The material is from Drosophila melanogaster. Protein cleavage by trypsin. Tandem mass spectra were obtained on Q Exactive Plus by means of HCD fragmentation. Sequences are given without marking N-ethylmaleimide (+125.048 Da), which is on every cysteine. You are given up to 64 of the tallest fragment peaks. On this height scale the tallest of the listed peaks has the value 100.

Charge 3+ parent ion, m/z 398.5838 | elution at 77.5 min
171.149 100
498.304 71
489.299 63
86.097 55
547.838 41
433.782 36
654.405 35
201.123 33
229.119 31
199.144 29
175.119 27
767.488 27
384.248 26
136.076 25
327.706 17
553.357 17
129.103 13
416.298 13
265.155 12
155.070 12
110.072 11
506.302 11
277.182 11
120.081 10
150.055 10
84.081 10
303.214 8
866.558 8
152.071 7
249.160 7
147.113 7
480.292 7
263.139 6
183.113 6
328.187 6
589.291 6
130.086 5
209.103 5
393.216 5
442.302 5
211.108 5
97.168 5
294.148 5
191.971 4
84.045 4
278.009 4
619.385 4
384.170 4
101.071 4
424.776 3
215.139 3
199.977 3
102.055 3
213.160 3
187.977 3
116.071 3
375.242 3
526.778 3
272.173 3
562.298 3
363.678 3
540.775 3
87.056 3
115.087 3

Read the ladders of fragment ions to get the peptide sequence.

Precursor m/z = 398.5838, charge = 3+, neutral mass = 1192.730 Da.

y-ion series, C-terminus onward, starting at 19.018 (water plus a proton):
y1 175.119: +156.101 = R
y2 303.214: +128.095 = K
y3 416.298: +113.084 = L/I
y4 553.357: +137.059 = H
y5 654.405: +101.048 = T
y6 767.488: +113.083 = L/I
y7 866.558: +99.070 = V
Taking the last y ion from MH+ leaves 327.18 = a gap of unknown composition

With a proton (1.007) as the starting point, the b ladder from the N-terminus reads:
b2 199.144: +198.137 = tentatively V + V
b3 328.187: +129.043 = E

These steps get as far as [198.137 Da]EVLTHLKR, leaving the gaps open. L is written for L/I.

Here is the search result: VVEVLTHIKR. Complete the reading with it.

- VV: calculated 198.137, observed 198.137
The whole peptide comes to 1192.729 Da, against 1192.730 measured.

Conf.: very strong
Interpreted peaks: y1 (175.119), y2 (303.214), y3 (416.298), y4 (553.357), y4^2 (277.182), y5 (654.405), y5^2 (327.706), y6 (767.488), y6^2 (384.248), y7 (866.558), y7^2 (433.782), y8^2 (498.304), y9^2 (547.838), b2 (199.144), b3 (328.187), y6-H2O^2 (375.242), y7-H2O^2 (424.776), y8-H2O^2 (489.299), a2 (171.149), VE-CO internal (201.123), VE-H2O internal (211.108), VL internal (213.160), LT internal (215.139), VE internal (229.119), THIK internal (480.292), imm(E-H2O) (84.045), imm(K-NH3) (84.081), imm(L/I) (86.097), imm(E) (102.055), imm(H) (110.072)